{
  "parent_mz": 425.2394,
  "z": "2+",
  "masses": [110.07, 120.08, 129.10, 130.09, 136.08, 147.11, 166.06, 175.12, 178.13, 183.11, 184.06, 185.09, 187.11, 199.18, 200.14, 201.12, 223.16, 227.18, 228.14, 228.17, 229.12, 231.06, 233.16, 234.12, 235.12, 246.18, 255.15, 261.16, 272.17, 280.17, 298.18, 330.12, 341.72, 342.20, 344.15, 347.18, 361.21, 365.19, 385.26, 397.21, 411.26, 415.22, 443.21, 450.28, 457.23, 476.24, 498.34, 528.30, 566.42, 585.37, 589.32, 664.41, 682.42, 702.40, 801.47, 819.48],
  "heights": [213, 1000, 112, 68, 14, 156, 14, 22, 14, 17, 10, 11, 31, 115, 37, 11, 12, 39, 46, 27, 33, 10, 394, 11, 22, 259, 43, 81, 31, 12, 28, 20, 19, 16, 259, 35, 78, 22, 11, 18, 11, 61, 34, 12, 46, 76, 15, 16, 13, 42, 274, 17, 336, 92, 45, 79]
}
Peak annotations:
ion	m/z
y1 +K	147.11
y2 +V	246.18
y3 +D	361.21
y4 +D	476.24
y5 +L	589.32
y6 +L	702.40
b2 +FL	261.16
y1-H2O	129.10
y1-NH3	130.09
y2-H2O	228.17
a2	233.16
int LL-CO	199.18
int LD-CO	201.12
int LL	227.18
int LD	229.12
int DD	231.06
int LLD	342.20
int LDD	344.15
int LDDV	443.21
int LLDD	457.23
imm. F	120.08
Best match: FLLDDVK
P(correct): 99%
PTMs: none
Monoisotopic mass: 848.4644 Da
Intensity explained: 70%
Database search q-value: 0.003
Protein match: Phosphomannomutase (LOC126912971, A0A9R0F751)
Taxon: Spodoptera frugiperda

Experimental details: Organisms in this study: Spodoptera frugiperda and Trichoplusia ni. Conditions of this sample: strain: Sf21; material: cells; extract: tryptic peptides, high pH reversed-phase prefractionated; method: MaxQuant Andromeda peak list, HCD FTMS. The protease here was trypsin. Processing: isotope clusters collapsed and converted to charge 1; other peaks left as measured.